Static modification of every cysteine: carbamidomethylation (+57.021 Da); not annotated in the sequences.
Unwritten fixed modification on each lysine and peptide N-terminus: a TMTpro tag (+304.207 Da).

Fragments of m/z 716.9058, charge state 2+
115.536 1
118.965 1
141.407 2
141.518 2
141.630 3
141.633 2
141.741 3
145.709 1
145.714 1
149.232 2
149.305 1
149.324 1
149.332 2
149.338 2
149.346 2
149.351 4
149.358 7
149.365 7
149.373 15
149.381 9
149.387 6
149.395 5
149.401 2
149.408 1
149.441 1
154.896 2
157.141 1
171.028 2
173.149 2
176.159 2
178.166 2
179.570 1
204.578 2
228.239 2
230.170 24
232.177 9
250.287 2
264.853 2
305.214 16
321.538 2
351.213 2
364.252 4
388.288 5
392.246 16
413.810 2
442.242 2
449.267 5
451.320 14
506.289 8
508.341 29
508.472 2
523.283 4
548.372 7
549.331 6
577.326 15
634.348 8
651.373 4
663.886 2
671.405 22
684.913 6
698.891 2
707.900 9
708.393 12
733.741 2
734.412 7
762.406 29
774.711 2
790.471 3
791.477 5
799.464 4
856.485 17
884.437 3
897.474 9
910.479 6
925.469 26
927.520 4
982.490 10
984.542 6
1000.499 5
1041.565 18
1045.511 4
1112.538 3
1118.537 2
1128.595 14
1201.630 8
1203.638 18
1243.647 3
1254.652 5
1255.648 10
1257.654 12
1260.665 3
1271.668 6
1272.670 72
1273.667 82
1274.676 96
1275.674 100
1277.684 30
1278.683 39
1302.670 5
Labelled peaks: 305.21 (tag ion) | 364.25 (a1) | 392.25 (b1) | 449.27 (b2) | 451.32 (y1) | 506.29 (b3) | 508.34 (y2) | 549.33 (a4) | 577.33 (b4) | 634.35 (b5) | 671.41 (y3) | 707.90 (p-18(2+)) | 708.39 (p-17(2+)) | 734.41 (a6) | 762.41 (b6) | 799.46 (y4) | 856.49 (y5) | 897.47 (a7) | 925.47 (b7) | 927.52 (y6) | 982.49 (b8) | 984.54 (y7) | 1041.57 (y8)
Rank 1: SGGAGQYGK, 99%
Elemental formula: C50[13C]14H103N13[15N]4O19 | Theoretical neutral mass: 1431.7967 Da | Error: +0.2 ppm | Explained intensity: 29% | From protein: Elongation factor G, mitochondrial (GFM1, Q96RP9) | Protein's organism: Homo sapiens | Observed mass: 1431.797 Da | Peptide ends: one end was not made by the enzyme | Order not fixed by the main ion series: none

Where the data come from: Sample from Homo sapiens. Experimental condition: strain: GSC456; material: glioblastoma stem cells; health: glioblastoma; fraction: 04. Digested with trypsin. Fragment spectra were generated by HCD and measured on Orbitrap Fusion Lumos.